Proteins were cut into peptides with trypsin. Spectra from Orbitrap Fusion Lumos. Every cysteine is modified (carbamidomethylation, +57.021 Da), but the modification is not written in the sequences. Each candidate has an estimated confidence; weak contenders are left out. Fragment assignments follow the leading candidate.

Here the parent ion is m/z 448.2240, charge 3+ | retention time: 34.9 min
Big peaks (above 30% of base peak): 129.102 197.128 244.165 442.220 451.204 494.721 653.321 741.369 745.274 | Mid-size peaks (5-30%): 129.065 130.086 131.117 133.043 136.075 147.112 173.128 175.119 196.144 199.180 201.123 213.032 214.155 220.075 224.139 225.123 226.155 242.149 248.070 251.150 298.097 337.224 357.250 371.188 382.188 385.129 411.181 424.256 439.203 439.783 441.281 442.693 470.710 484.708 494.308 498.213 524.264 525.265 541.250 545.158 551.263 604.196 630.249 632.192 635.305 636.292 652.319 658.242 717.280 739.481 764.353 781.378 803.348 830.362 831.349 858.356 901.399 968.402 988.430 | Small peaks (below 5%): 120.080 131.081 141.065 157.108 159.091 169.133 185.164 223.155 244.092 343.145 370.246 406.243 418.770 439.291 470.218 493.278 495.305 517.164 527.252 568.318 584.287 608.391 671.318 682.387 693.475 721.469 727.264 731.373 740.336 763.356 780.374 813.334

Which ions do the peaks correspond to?
| m/z | ion |
|---|---|
| 147.112 | y1+ |
| 244.165 | y2+ |
| 357.250 | y3+ |
| 494.308 | y4+ |
| 741.369 | y6+ |
| 371.188 | y6++ |
| 901.399 | y7+ |
| 451.204 | y7++ |
| 988.430 | y8+ |
| 494.721 | y8++ |
| 551.263 | y9++ |
| 242.149 | b2+ |
| 129.102 | y1-H2O+ |
| 130.086 | y1-NH3+ |
| 226.155 | y2-H2O+ |
| 442.693 | y7-NH3++ |
| 224.139 | b2-H2O+ |
| 225.123 | b2-NH3+ |
| 337.224 | b3-H2O+ |
| 424.256 | b4-H2O+ |
| 584.287 | b5-H2O+ |
| 671.318 | b6-H2O+ |
| 831.349 | b7-H2O+ |
| 968.402 | b8-H2O+ |
| 484.708 | b8-H2O++ |
| 541.250 | b9-H2O++ |
| 214.155 | a2+ |
| 442.220 | precursor-H2O+++ |
| 173.128 | int(LS-CO) |
| 201.123 | int(LS) |
| 220.075 | int(SC-CO) |
| 223.155 | int(HL-CO) |
| 248.070 | int(SC) |
| 251.150 | int(HL) |
| 298.097 | int(CH) |
| 385.129 | int(SCH) |
| 411.181 | int(CHL) |
| 498.213 | int(SCHL) |
| 545.158 | int(CSCH) |
| 133.043 | imm. C(cam) |

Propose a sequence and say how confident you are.
QLLSCSCHLPK [99%]

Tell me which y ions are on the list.
y1, y2, y3, y4, y6, y7, y8 and y9.